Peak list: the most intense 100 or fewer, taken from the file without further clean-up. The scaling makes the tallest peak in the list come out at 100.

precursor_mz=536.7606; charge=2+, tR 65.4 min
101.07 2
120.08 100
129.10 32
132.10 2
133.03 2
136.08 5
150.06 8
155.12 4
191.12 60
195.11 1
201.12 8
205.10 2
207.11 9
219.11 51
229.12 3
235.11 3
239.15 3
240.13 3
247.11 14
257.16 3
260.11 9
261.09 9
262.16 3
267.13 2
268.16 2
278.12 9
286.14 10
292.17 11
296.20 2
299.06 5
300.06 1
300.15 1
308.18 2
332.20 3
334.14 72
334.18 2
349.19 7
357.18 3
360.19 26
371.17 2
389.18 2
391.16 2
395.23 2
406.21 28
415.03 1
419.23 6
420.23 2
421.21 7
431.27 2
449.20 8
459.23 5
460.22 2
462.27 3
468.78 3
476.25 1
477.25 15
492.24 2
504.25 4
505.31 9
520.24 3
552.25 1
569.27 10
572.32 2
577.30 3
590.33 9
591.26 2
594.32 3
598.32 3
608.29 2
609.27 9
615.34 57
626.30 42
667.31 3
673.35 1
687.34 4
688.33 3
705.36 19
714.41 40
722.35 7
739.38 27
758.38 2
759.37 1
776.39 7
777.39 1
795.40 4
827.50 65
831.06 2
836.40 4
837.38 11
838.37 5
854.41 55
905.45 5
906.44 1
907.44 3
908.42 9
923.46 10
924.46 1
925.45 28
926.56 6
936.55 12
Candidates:
1. FADLGYKQM (near certain, 99%)
Mods: none
Elemental formula: C49H73N11O14S
Calculated monoisotopic mass: 1071.5059 Da
Matched intensity: 61%
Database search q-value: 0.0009
Protein match: Putative P2Y purinoceptor 10 (P2RY10, O00398)
Species: Homo sapiens
Order not fixed by the main ion series: none
Peaks accounted for: 101.07: immonium Q; 120.08: immonium F; 136.08: immonium Y; 150.06: y1; 191.12: a2; 201.12: int(DL-CO); 219.11: b2; 229.12: int(DL); 257.16: int(KQ); 260.11: y2-H2O; 261.09: y2-NH3; 278.12: y2; 286.14: int(DLG); 292.17: int(YK); 300.15: int(ADL); 334.14: b3; 334.18: int(LGY); 349.19: int(GYK); 357.18: int(ADLG); 389.18: y3-NH3; 406.21: y3; 449.20: int(DLGY); 462.27: int(LGYK); 476.25: a5; 477.25: int(GYKQ); 504.25: b5; 552.25: y4-NH3; 569.27: y4; 609.27: y5-NH3; 626.30: y5; 667.31: b6; 722.35: y6-NH3; 739.38: y6; 795.40: b7; 836.40: y7-H2O; 837.38: y7-NH3; 854.41: y7; 905.45: b8-H2O; 906.44: b8-H2O isotope; 908.42: y8-NH3; 923.46: b8; 924.46: b8 isotope; 925.45: y8

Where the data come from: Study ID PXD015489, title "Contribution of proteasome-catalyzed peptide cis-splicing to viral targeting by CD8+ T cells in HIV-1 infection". The sample comes from Homo sapiens. The sample: strain: CD4.221 HLA-C*03:03 transfectant; material: B cell line cells; treatment: HIV-1 NL4-3 infection; extract: HLA class I-bound peptides (W6/32 immunoprecipitation). Protease treatment was omitted before the peptides were measured. The mass spectrometer used for acquisition was Orbitrap Fusion Lumos.